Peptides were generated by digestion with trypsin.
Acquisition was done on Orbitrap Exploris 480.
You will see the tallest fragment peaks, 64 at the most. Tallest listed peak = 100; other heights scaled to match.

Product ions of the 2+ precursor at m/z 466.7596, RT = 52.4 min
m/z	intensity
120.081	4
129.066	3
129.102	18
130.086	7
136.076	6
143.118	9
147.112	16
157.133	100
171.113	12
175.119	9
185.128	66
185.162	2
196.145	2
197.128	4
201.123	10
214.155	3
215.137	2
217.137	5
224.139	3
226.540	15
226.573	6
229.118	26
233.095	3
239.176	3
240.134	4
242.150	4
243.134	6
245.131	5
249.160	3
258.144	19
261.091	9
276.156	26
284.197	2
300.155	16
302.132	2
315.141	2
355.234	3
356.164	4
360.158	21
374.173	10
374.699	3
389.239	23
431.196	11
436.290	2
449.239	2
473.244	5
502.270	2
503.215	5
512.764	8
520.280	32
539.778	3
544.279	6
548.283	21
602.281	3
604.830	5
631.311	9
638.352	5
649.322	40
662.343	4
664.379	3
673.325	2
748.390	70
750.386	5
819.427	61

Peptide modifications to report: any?
Modifications to report: none.

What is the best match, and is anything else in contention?
1. LAVEMLEK [99%]

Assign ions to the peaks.
a2 157.13
y6 748.39
b2 185.13
y7 819.43
y5 649.32
y4 520.28
y2 276.16
VE internal 229.12
y3 389.24
VEM internal 360.16
y2-H2O 258.14
y1-H2O 129.10
y1 147.11
AVE internal 300.16
AV internal 171.11
AVEM internal 431.20
EML internal 374.17
VE-CO internal 201.12
y5-H2O 631.31
EM internal 261.09
AV-CO internal 143.12
y1-NH3 130.09
LE internal 243.13
b5 544.28
ML-CO internal 217.14
ML internal 245.13
VEML internal 473.24
EMLE internal 503.22
EML-H2O internal 356.16
EM-CO internal 233.10
y6 2+ 374.70
b3 284.20
LE-CO internal 215.14
y4-H2O 502.27